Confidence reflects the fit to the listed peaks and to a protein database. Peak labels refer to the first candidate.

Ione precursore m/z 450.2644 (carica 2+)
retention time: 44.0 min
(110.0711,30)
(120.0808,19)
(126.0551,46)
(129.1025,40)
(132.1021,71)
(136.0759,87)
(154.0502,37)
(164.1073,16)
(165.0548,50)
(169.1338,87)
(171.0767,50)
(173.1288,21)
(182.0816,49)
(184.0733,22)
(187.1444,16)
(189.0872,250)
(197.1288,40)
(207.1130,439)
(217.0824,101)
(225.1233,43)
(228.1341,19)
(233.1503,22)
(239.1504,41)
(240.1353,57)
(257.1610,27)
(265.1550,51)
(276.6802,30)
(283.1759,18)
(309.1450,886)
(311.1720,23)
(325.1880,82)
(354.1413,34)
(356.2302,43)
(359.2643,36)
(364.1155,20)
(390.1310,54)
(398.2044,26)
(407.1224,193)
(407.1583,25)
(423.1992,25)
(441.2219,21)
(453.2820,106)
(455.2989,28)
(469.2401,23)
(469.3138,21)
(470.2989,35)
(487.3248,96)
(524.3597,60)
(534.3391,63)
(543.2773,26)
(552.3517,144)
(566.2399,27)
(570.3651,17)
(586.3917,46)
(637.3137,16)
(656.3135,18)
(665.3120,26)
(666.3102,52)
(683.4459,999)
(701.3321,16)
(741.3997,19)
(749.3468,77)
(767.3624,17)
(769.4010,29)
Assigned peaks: 132.1021 y1 +L | 359.2643 y3 +KV | 487.3248 y4 +Q | 586.3917 y5 +V | 683.4459 y6 +P | 217.0824 b2 +SE | 469.3138 y4-H2O | 470.2989 y4-NH3 | 189.0872 a2 | 325.1880 PVQ internal | 356.2302 VQK internal | 453.2820 PVQK internal | 455.2989 VQKV internal | 552.3517 PVQKV internal
Suggested sequence: SEPVQKVL
Chance of being right: 0.90
Other contenders: SEPVKINI, 0.05
The evidence is split between these peptides.
Modified residues: none
Elemental formula: C40H70N10O13
Monoisotopic mass: 898.5124 Da
Matched intensity: 40%
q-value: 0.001
Source protein: Ras GTPase-activating protein-binding protein 1 (G3BP1, Q13283)
Organism: Homo sapiens
Precursor neutral mass: 898.514 Da
Order not fixed by the main ion series: S1-E2, K6-V7

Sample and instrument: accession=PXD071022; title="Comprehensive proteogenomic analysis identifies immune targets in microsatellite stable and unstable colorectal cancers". The sample material stems from Homo sapiens. Experimental condition: material: primary tumor tissue (large intestine); clinical group: colorectal adenocarcinoma; extract: HLA class I peptides (W6/32 immunoprecipitation). The peptides under study were measured in the absence of a protease digestion step. The instrument used was Orbitrap Ascend.